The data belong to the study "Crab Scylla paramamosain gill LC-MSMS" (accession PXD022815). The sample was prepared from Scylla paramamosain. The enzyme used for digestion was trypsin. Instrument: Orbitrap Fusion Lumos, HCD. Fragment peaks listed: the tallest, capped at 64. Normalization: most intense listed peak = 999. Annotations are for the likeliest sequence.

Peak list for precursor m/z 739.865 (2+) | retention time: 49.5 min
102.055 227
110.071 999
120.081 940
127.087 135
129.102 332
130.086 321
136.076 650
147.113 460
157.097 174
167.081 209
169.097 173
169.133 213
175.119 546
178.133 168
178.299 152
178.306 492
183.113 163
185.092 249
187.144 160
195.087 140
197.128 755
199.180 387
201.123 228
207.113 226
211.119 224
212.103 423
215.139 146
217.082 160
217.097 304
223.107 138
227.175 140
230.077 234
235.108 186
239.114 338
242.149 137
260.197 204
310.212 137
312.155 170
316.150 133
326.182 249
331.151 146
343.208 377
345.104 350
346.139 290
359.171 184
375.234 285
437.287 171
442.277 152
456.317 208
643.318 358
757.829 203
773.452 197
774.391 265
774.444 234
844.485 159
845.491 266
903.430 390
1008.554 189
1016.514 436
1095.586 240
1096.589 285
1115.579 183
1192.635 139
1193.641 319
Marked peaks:
ion	m/z
y1 +R	175.119
y3 +PA	343.208
y4 +V	442.277
y6 +NW[+31.9898]	774.391
y7 +E	903.430
y8 +L	1016.514
y9 +V	1115.579
b2 +FS	235.108
y3-NH3	326.182
y5-NH3	643.318
b2-H2O	217.097
b3-H2O	346.139
a2	207.113
int SEV	316.150
immonium E	102.055
immonium F	120.081
Top hit: FSEVLENW[+31.9898]VPAR (fairly confident, 90%)
Formula: C67H99N17O21 | Bonds covered: 8 of 11 | Order taken from the database: F1-S2, N7-W8, P10-A11